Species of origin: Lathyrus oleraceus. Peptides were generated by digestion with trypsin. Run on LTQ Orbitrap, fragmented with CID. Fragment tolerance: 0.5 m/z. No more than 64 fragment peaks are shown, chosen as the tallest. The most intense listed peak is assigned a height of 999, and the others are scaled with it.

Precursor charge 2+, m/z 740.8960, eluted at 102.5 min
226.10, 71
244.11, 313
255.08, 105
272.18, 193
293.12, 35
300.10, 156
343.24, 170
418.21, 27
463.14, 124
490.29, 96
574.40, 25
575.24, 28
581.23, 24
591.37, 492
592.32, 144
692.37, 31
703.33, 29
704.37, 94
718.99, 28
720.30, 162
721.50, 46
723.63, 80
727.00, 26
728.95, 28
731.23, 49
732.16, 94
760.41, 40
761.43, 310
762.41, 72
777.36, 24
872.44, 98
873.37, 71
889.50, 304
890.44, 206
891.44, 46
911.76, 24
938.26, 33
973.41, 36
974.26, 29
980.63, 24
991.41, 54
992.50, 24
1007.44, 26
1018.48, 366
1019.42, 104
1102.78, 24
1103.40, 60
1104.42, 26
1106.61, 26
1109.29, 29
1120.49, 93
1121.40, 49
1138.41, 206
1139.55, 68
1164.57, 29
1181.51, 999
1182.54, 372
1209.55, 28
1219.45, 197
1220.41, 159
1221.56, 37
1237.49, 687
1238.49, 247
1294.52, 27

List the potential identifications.
WLYEQGITFVPK
Est. probability: 99%

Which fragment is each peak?
226.10 [y(2)-18], 244.11 [y(2)], 272.18 [a(2)], 300.10 [b(2)], 343.24 [y(3)], 463.14 [b(3)], 490.29 [y(4)], 575.24 [b(4)-17], 591.37 [y(5)], 692.37 [a(5)], 703.33 [b(5)-17], 704.37 [y(6)], 720.30 [b(5)], 721.50 [b(5) isotope], 732.16 [precursor-18(2+)], 760.41 [b(6)-17], 761.43 [y(7)], 762.41 [y(7) isotope], 777.36 [b(6)], 872.44 [y(8)-17 or b(7)-18], 889.50 [y(8)], 890.44 [b(7)], 891.44 [b(7) isotope], 973.41 [b(8)-18], 974.26 [b(8)-18 isotope], 991.41 [b(8)], 992.50 [b(8) isotope], 1018.48 [y(9)], 1019.42 [y(9) isotope], 1120.49 [b(9)-18], 1138.41 [b(9)], 1139.55 [b(9) isotope], 1164.57 [y(10)-17], 1181.51 [y(10)], 1182.54 [y(10) isotope], 1209.55 [a(10)], 1219.45 [b(10)-18], 1220.41 [b(10)-18 isotope], 1237.49 [b(10)], 1238.49 [b(10) isotope]

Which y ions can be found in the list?
y2, y3, y4, y5, y6, y7, y8, y9 and y10.